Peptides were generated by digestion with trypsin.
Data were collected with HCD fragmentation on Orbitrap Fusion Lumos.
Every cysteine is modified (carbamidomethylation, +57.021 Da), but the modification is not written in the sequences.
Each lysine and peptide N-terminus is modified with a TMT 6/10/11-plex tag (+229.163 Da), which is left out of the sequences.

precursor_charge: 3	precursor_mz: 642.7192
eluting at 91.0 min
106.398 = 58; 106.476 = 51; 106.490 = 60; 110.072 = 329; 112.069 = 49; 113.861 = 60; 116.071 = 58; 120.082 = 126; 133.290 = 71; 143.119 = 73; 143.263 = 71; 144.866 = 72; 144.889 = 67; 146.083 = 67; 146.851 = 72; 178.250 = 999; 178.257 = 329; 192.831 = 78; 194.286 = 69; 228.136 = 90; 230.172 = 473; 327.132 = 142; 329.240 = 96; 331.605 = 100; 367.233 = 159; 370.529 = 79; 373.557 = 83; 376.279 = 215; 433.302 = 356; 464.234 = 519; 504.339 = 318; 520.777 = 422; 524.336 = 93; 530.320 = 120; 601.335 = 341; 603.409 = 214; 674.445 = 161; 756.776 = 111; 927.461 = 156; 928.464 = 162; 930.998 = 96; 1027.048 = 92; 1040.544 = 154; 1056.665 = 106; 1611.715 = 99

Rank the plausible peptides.
HYAPDNLVIAVAGK
Probability: 0.99

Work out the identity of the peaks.
110.072 -> immonium H, 228.136 -> internal NL, 230.172 -> whole tag, 327.132 -> internal PDN, 367.233 -> b1, 376.279 -> y1, 433.302 -> y2, 464.234 -> b6++, 504.339 -> y3, 520.777 -> b7++, 601.335 -> b3, 603.409 -> y4, 674.445 -> y5, 927.461 -> b6, 928.464 -> b6 M+1, 1040.544 -> b7

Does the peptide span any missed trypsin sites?
No missed sites.